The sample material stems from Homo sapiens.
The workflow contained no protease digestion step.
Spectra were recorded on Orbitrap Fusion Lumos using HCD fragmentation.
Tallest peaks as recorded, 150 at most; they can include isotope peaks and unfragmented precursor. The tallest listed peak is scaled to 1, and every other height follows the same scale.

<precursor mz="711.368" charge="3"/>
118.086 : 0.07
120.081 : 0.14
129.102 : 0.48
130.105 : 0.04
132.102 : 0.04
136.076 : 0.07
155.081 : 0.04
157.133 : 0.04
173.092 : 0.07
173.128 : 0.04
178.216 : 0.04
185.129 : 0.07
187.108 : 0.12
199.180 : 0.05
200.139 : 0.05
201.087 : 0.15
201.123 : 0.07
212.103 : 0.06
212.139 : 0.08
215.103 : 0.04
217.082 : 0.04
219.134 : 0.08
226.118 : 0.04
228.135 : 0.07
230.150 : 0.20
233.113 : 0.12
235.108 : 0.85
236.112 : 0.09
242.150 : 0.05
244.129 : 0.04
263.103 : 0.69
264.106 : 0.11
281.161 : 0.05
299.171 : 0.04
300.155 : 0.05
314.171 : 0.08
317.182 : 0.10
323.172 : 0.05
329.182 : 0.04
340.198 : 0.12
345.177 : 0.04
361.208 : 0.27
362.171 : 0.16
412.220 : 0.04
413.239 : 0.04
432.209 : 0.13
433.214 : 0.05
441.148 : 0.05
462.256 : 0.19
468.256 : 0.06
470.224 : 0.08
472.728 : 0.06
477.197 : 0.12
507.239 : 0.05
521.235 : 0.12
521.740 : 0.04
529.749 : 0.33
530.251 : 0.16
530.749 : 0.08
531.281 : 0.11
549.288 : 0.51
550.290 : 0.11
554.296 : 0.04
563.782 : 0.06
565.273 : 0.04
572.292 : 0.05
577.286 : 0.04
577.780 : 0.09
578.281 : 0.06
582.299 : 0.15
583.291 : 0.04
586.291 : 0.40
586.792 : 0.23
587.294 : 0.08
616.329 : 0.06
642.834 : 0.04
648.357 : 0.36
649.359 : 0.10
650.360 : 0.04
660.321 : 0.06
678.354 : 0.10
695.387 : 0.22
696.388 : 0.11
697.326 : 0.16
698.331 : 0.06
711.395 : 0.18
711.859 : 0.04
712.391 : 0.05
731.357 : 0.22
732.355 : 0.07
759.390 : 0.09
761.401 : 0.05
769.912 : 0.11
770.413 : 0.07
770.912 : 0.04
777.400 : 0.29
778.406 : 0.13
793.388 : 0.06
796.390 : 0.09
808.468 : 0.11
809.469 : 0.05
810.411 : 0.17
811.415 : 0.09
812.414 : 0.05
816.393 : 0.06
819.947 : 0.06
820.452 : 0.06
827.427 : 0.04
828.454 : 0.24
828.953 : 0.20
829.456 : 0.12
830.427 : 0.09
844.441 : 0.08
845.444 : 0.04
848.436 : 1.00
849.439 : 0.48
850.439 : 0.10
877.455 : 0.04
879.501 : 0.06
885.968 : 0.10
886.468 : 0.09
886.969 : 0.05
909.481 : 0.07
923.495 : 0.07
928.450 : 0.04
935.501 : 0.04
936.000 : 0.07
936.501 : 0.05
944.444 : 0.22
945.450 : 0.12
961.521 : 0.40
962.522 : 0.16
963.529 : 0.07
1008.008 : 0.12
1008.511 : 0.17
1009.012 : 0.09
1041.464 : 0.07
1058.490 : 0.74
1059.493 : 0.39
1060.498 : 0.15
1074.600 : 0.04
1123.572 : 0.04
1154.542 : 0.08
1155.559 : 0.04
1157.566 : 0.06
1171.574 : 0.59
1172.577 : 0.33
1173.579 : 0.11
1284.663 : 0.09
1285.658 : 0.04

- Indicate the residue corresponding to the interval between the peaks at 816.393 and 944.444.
  Difference 128.051, in line with glutamine (Q) (residue mass 128.059).

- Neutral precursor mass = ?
  2131.082 Da, obtained as 3 × (m/z − 1.00728).

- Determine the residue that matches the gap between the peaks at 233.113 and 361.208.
  Here the gap is 128.095, a match for lysine (K) with its residue mass of 128.095.

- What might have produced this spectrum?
  DFVDPNKQNLIAEVSTKDV 99%

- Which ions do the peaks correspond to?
  y1+: 118.086
imm. F: 120.081
internal-IA-CO: 157.133
internal-AE-CO: 173.092
internal-IA: 185.129
internal-VS: 187.108
internal-NL-CO: 200.139
internal-AE: 201.087
internal-PN: 212.103
internal-TK-H2O: 212.139
y2-H2O+: 215.103
internal-NL: 228.135
internal-TK: 230.150
y2+: 233.113
a2+: 235.108
a2+ M+1: 236.112
internal-KD: 244.129
b2+: 263.103
b2+ M+1: 264.106
internal-STK-H2O: 299.171
internal-AEV: 300.155
internal-IAE: 314.171
internal-STK: 317.182
internal-PNK: 340.198
internal-TKD: 345.177
y3+: 361.208
b3+: 362.171
internal-IAEV: 413.239
internal-STKD: 432.209
internal-STKD M+1: 433.214
y4+: 462.256
internal-PNKQ: 468.256
b8++: 472.728
b4+: 477.197
b9-NH3++: 521.235
b9-NH3++ M+1: 521.740
b9++: 529.749
b9++ M+1: 530.251
b9++ M+2: 530.749
y5-H2O+: 531.281
y5+: 549.288
y5+ M+1: 550.290
b10-H2O++: 577.286
b10-NH3++: 577.780
b10-NH3++ M+1: 578.281
internal-PNKQN: 582.299
b10++: 586.291
b10++ M+1: 586.792
b10++ M+2: 587.294
b11++: 642.834
y6+: 648.357
y6+ M+1: 649.359
y6+ M+2: 650.360
b12++: 678.354
internal-PNKQNL: 695.387
internal-PNKQNL M+1: 696.388
y7-H2O+: 759.390
y7+: 777.400
y7+ M+1: 778.406
b7+: 816.393
y15-NH3++: 819.947
y15-NH3++ M+1: 820.452
y15++: 828.454
y15++ M+1: 828.953
y15++ M+2: 829.456
y8-H2O+: 830.427
y8+: 848.436
y8+ M+1: 849.439
y8+ M+2: 850.439
y16++: 885.968
y16++ M+1: 886.468
y16++ M+2: 886.969
y17++: 935.501
y17++ M+1: 936.000
y17++ M+2: 936.501
b8+: 944.444
b8+ M+1: 945.450
y9+: 961.521
y9+ M+1: 962.522
y9+ M+2: 963.529
b18++: 1008.008
b18++ M+1: 1008.511
b18++ M+2: 1009.012
b9-NH3+: 1041.464
b9+: 1058.490
b9+ M+1: 1059.493
b9+ M+2: 1060.498
y10+: 1074.600
b10-NH3+: 1154.542
b10+: 1171.574
b10+ M+1: 1172.577
b10+ M+2: 1173.579
b11+: 1284.663
b11+ M+1: 1285.658

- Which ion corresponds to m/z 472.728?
  It is b8++ at m/z 472.728: the first 8 residues (DFVDPNKQ), charge 2+.

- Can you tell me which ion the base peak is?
  The identity of the m/z 848.436 peak is y8+: the last 8 residues (AEVSTKDV), charge 1+.

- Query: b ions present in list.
  b2, b3, b4, b7, b8, b9, b10, b11, b12 and b18.